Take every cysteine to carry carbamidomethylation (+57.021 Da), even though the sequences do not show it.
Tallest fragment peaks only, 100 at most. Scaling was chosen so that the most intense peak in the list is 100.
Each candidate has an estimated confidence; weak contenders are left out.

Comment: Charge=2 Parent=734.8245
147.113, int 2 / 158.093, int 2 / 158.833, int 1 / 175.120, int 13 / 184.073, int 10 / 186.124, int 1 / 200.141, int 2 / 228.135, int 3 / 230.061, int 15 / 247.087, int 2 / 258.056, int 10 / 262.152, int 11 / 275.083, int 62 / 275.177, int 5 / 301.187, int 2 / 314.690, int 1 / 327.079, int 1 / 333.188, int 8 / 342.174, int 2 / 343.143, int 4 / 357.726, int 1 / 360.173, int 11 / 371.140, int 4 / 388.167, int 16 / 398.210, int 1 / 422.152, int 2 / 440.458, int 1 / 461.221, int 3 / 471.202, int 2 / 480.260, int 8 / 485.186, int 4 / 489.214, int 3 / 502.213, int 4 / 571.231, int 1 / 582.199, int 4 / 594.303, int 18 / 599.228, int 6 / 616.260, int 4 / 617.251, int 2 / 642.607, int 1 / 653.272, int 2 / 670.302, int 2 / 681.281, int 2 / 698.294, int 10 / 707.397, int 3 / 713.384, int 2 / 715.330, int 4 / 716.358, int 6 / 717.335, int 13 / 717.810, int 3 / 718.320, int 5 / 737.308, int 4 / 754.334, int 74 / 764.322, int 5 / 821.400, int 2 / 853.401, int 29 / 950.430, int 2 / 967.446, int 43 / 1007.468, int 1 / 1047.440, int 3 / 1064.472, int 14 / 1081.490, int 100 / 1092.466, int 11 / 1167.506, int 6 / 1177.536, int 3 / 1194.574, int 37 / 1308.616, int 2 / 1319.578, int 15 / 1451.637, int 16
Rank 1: CNINNVCNFASR
Probability correct: 0.99
Competing matches: nothing close
Mods: only the fixed ones
Calculated monoisotopic mass: 1467.6347 Da
Precursor error: -0.2 ppm
Intensity explained: 76%
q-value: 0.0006
Specificity: one end was not made by the enzyme
Stretches of unproven order: none
Assignments: 158.093 y1-NH3, 175.120 y1, 200.141 internal NI-CO, 228.135 internal NI, 247.087 a2, 258.056 b2-NH3, 262.152 y2, 275.083 b2, 333.188 y3, 360.173 a3, 371.140 b3-NH3, 388.167 b3, 422.152 internal CNF, 480.260 y4, 485.186 b4-NH3, 502.213 b4, 594.303 y5, 599.228 b5-NH3, 616.260 b5, 698.294 b6-NH3, 715.330 b6, 737.308 y6-NH3, 754.334 y6, 853.401 y7, 967.446 y8, 1064.472 y9-NH3, 1081.490 y9, 1177.536 y10-NH3, 1194.574 y10, 1308.616 y11

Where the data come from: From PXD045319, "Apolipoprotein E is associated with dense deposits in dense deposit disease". Species: Homo sapiens. Sample details: material: laser-microdissected glomeruli (FFPE kidney biopsy); clinical group: C3 glomerulonephritis. For digestion, trypsin was used.